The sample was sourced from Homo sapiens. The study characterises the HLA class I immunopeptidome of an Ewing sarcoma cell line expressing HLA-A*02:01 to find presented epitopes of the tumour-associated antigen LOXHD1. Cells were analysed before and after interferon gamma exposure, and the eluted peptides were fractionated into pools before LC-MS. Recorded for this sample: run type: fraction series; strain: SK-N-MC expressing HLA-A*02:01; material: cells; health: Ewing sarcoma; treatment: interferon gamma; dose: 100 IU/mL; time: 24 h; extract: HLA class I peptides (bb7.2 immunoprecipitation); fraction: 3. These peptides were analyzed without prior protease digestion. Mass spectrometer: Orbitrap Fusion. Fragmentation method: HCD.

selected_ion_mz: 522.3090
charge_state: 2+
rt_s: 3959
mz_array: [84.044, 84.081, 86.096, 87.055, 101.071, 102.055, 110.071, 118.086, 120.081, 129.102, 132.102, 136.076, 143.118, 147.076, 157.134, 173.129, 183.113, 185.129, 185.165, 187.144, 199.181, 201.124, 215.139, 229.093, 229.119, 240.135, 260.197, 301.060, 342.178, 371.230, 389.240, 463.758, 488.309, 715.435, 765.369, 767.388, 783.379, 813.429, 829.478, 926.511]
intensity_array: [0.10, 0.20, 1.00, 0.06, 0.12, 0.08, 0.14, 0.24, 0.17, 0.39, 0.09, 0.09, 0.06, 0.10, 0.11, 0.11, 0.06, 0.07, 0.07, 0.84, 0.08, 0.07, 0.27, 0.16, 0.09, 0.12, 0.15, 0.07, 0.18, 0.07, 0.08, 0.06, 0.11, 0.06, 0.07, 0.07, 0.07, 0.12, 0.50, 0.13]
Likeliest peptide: TLNNLVEKL (99%)
Matched intensity: 63%
Backbone bonds with an ion: 6 of 8
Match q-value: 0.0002
Source protein: E3 ubiquitin-protein ligase TRIM35 (TRIM35, Q9UPQ4)
Location: 74-82
Taxon: Homo sapiens
Measured neutral mass: 1042.603 Da
Order taken from the database: T1-L2, N4-L5
Peak labels:
  84.04 Imm-E-H2O
  84.08 Imm-K-NH3
  86.10 Imm-L/I
  87.06 Imm-N
  102.06 Imm-E
  132.10 y1
  187.14 a2
  201.12 int(VE-CO)
  215.14 b2
  229.09 int(NN)
  229.12 int(VE)
  260.20 y2
  342.18 int(LNN)
  371.23 y3-H2O
  389.24 y3
  488.31 y4
  715.44 y6
  767.39 b7-NH3
  829.48 y7